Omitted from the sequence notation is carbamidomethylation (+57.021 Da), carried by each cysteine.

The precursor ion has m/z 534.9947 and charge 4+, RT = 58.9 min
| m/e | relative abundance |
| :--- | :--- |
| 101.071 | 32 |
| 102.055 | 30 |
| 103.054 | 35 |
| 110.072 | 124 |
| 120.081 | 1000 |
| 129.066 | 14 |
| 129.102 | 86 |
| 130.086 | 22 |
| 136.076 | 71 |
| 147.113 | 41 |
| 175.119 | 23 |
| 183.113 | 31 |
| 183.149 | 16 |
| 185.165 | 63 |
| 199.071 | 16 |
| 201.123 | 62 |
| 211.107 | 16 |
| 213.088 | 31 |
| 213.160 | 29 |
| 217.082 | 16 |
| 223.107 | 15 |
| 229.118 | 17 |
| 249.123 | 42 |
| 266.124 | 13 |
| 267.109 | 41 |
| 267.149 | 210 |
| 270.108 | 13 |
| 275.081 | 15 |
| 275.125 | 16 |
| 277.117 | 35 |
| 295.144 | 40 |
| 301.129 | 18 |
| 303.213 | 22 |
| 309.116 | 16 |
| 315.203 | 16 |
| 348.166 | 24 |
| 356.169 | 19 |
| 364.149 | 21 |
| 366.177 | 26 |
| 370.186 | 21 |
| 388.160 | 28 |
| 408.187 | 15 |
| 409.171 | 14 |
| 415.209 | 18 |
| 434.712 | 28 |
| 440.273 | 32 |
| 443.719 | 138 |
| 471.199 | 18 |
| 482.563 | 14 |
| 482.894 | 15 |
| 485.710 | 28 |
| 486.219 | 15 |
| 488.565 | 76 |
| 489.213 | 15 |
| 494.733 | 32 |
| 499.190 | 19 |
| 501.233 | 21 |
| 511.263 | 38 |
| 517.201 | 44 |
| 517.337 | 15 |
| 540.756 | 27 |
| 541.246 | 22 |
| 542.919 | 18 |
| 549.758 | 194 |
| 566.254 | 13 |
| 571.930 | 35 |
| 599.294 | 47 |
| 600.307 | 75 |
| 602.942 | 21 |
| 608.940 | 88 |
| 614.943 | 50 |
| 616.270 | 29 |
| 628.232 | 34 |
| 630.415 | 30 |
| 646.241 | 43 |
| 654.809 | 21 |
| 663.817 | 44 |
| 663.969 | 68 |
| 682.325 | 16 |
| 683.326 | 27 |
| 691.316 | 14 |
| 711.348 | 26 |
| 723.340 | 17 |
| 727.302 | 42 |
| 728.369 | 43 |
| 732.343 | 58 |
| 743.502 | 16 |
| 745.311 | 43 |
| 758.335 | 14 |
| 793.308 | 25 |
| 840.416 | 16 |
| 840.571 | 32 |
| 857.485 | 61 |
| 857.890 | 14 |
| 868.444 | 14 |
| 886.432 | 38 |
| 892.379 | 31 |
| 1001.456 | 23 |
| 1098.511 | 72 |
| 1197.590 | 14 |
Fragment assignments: 120.081 F immonium, 267.149 a2+, 549.758 y9++, 443.719 y7++, 110.072 H immonium, 129.102 y1-H2O+, 488.565 y12+++, 600.307 y4+, 1098.511 y9+, 136.076 Y immonium, 663.969 y16+++, 201.123 int. EV-CO, 732.343 y12++, 614.943 y15+++, 599.294 y10++, 663.817 y11++, 517.201 int. ESYH, 728.369 y5+, 249.123 int. FE-CO, 147.113 y1+, 267.109 int. HE, 295.144 b2+, 886.432 y7+, 571.930 y14+++, 277.117 int. FE, 101.071 Q immonium, 440.273 y3+, 213.088 int. PD, 102.055 E immonium, 388.160 int. SYH, 434.712 y7-H2O++, 540.756 y9-H2O++, 366.177 int. HEV, 348.166 int. HEV-H2O, 1001.456 y8+, 303.213 y2+, 130.086 y1-NH3+, 541.246 y9-NH3++, 364.149 int. FES, 501.233 y8++, 654.809 y11-H2O++, 356.169 y5-NH3++, 542.919 y13+++, 301.129 int. YH, 415.209 y6++, 229.118 int. EV, 723.340 y12-H2O++, 217.082 int. ES, 199.071 int. ES-H2O, 211.107 int. EV-H2O, 1197.590 y10+, 270.108 int. PDG
Best candidate: FFESYHEVPDGTQCHRK (99%)
Mods: only the fixed ones
Chemical formula: C94H133N27O29S
Calculated mass: 2135.9483 Da
Error: +0.6 ppm
Intensity explained: 73%
Cleavages seen: 16 of 16
Source protein: NADH dehydrogenase [ubiquinone] 1 alpha subcomplex subunit 11 (Ndufa11, Q9D8B4)
Neutral mass: 2135.950 Da
Order not fixed by the main ion series: none

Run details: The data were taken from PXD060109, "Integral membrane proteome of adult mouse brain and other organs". The sample was obtained from Mus musculus. The sample: genotype: wild type; material: kidney; extract: integral membrane fraction (carbonate-extracted); time: adult. Digestion of the proteins employed trypsin.